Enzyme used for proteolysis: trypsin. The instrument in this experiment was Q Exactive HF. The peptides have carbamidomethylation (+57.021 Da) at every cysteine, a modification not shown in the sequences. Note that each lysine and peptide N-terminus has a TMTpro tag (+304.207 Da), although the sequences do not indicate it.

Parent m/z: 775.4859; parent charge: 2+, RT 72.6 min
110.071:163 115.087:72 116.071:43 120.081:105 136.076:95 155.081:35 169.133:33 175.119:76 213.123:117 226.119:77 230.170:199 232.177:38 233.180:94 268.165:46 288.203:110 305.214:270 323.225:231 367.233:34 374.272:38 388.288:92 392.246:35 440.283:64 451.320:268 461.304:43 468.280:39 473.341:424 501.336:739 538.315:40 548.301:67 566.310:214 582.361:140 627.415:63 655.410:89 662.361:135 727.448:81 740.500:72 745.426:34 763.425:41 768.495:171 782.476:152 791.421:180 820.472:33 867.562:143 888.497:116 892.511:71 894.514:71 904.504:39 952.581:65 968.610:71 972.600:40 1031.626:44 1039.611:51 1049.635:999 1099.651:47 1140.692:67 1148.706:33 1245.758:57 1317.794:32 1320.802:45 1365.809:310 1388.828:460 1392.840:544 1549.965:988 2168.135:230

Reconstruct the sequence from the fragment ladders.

The neutral mass calculated from the precursor m/z 775.4859 and charge 2+ is 1548.957 Da.

From the C-terminus, the y series, with water plus one proton (19.018) as its origin:
y1 451.320: +432.302 = K(+304.21)
y2 582.361: +131.041 = M
y4 782.476: +200.115 = possibly L/I + S, or T + V (order not shown)
y6 952.581: +170.105 = possibly A + V, or G + L/I (order not shown)
y7 1049.635: +97.054 = P
y8 1148.706: +99.071 = V
MH+ - last y ion: 401.26 = P with the terminal +304.21

b series from the N-terminal end, starting value H+ (1.007):
b2 501.336: +500.329 = possibly P + V, after taking off the terminal +304.21 (order not shown)
b4 655.410: +154.074 = possibly G + P (order not shown)
b5 768.495: +113.085 = L/I
b6 867.562: +99.067 = V
b7 968.610: +101.048 = T
b8 1099.651: +131.041 = M
Gap between the last b ion and the whole peptide (MH+, less water): 432.30 = K(+304.21)

Given the precursor mass, the b ion at 655.410 and the y ion at 952.581 break bonds that are 57.02 apart: G

Assigned peptide PVPGLVTMK, theoretical mass 1548.956 Da. Note that the steps do not separate L from I.

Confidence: 99%
Annotated peaks:
mz,ion
268.165,internal PGL
305.214,whole tag
367.233,internal VPGL
374.272,a1
451.320,y1
468.280,y6-NH3^2+
473.341,a2
501.336,b2
582.361,y2
627.415,a4
655.410,b4
740.500,a5
768.495,b5
782.476,y4
867.562,b6
952.581,y6
968.610,b7
1031.626,y7-H2O
1049.635,y7
1099.651,b8
1148.706,y8
1549.965,prec